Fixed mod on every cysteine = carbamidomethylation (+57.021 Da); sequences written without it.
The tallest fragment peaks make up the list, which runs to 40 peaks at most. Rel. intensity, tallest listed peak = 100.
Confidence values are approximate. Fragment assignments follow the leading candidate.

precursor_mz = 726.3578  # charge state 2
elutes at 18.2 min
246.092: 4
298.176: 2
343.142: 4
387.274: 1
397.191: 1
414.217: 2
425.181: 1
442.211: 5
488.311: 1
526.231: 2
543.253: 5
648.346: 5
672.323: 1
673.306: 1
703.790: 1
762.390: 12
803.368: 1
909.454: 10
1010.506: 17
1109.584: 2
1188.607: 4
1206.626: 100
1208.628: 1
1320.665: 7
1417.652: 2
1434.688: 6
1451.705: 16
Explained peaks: y3 +VLR 387.27, y4 +T 488.31, y5 +C 648.35, y6 +N 762.39, y7 +F 909.45, y8 +T 1010.51, y9 +V 1109.58, y10 +P 1206.63, y11 +N 1320.67, b2 +MN 246.09, b3 +P 343.14, b4 +V 442.21, b5 +T 543.25, y10-H2O 1188.61, b4-NH3 425.18, b5-NH3 526.23, b6-H2O 672.32, b6-NH3 673.31, a4 414.22, parent 1451.71, PVT internal 298.18
Plausible peptides:
1. MNPVTFNCTVLR (99%)
Mods: only the fixed ones
Chemical formula: C62H102N18O18S2
Matched intensity: 94%
Bonds covered: 9 of 11
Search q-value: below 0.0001
Organism: Akkermansia muciniphila
Measured neutral mass: 1450.701 Da

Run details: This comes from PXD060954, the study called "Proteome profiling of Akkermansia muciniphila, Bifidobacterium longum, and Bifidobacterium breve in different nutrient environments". Sample organism: Akkermansia muciniphila ATCC BAA-835. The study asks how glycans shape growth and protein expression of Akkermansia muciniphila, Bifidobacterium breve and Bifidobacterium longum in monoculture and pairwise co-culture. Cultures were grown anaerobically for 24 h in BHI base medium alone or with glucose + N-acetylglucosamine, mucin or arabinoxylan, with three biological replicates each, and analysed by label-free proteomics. Sample details: strain: ATCC BAA-835; treatment: monoculture; medium: BHI base medium; material: cell pellet; time: 24 h. Proteins were proteolysed with trypsin. Data were collected on timsTOF Pro.